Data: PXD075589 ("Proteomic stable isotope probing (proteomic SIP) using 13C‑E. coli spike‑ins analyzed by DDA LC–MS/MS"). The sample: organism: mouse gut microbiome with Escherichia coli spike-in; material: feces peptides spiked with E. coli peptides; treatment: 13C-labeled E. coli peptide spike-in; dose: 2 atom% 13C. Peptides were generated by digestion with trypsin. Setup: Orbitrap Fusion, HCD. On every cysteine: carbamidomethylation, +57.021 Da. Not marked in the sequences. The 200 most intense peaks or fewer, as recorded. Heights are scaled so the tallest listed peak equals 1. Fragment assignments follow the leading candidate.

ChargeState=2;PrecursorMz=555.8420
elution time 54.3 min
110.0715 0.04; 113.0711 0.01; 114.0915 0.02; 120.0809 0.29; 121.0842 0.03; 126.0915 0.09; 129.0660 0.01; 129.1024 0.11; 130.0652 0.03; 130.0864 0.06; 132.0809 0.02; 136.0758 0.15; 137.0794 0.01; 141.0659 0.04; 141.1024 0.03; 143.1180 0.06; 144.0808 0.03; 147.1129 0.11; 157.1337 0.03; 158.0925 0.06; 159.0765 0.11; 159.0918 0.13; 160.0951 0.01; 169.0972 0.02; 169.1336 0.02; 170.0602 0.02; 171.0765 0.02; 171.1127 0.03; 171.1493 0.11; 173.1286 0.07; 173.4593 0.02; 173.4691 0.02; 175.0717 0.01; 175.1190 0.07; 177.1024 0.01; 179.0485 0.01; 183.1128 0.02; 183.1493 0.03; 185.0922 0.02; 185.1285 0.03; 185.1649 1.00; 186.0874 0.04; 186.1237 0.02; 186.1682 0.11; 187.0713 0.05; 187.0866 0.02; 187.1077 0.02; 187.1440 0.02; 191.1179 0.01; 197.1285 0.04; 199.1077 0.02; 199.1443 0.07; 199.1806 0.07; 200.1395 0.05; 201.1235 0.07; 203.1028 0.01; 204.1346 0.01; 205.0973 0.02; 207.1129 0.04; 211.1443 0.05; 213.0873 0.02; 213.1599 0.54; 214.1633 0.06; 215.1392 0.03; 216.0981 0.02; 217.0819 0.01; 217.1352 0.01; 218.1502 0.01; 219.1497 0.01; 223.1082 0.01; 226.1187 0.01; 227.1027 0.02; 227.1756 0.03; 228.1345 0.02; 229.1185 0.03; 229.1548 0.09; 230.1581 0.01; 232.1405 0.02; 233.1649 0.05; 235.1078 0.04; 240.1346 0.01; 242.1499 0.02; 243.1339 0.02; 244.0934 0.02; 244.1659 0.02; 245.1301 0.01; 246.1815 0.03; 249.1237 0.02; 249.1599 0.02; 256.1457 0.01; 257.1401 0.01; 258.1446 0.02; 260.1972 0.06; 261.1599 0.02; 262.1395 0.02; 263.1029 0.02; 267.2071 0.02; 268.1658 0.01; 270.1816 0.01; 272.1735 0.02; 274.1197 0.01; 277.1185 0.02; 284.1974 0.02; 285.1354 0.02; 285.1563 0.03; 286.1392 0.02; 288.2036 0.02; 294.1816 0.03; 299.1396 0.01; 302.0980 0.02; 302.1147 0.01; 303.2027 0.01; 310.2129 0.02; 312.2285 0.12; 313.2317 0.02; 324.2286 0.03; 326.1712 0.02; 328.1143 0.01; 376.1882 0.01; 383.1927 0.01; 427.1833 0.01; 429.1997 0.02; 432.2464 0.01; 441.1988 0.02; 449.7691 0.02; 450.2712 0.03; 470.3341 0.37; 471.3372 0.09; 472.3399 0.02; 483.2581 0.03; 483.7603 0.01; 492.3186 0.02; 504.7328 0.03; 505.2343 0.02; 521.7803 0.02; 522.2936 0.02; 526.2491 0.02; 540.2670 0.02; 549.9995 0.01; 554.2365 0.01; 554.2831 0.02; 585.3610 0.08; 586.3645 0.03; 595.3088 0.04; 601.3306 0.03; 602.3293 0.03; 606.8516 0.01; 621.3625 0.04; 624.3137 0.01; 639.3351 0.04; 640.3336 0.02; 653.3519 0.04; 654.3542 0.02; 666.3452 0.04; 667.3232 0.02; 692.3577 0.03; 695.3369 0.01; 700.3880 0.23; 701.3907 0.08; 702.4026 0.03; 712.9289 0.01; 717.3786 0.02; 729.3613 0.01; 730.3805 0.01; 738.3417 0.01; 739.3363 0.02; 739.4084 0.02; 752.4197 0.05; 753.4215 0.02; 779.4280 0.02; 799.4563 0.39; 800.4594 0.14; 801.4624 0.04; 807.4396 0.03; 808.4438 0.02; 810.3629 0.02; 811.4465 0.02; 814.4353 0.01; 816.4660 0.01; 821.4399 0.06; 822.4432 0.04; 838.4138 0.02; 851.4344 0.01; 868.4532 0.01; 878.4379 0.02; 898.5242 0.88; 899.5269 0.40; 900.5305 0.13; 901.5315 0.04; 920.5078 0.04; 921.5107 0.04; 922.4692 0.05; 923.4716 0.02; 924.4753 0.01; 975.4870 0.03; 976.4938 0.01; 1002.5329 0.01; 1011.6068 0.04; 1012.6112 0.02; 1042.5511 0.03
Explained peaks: 147.1129 y1 +K; 260.1972 y2 +L; 470.3341 y4 +PL; 585.3610 y5 +D; 700.3880 y6 +D; 799.4563 y7 +V; 898.5242 y8 +V; 449.7691 y8 2+; 1011.6068 y9 +I; 213.1599 b2 +VI; 312.2285 b3 +V; 129.1024 y1-H2O; 130.0864 y1-NH3; 185.1649 a2; 171.1493 internal VV-CO; 183.1493 internal PL-CO; 185.0922 internal DP-CO; 199.1443 internal VV; 199.1806 internal LL-CO; 211.1443 internal PL; 213.0873 internal DP; 227.1756 internal LL; 324.2286 internal PLL; 326.1712 internal DPL; 328.1143 internal DDP; 427.1833 internal VDDP; 429.1997 internal VVDD; 441.1988 internal DDPL; 186.1682 a2 M+1; 214.1633 b2 M+1; 313.2317 b3 M+1; 471.3372 y4 M+1; 472.3399 y4 M+2; 586.3645 y5 M+1; 701.3907 y6 M+1; 800.4594 y7 M+1; 801.4624 y7 M+2; 899.5269 y8 M+1; 900.5305 y8 M+2; 901.5315 y8 M+3; 1012.6112 y9 M+1
Candidate: VIVVDDPLLK, probability 0.99
PTMs: none
Monoisotopic mass: 1109.6696 Da
Mass error: -0.1 ppm
Explained intensity: 56%
Bonds covered: 8 of 9
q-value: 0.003
Measured neutral mass: 1109.669 Da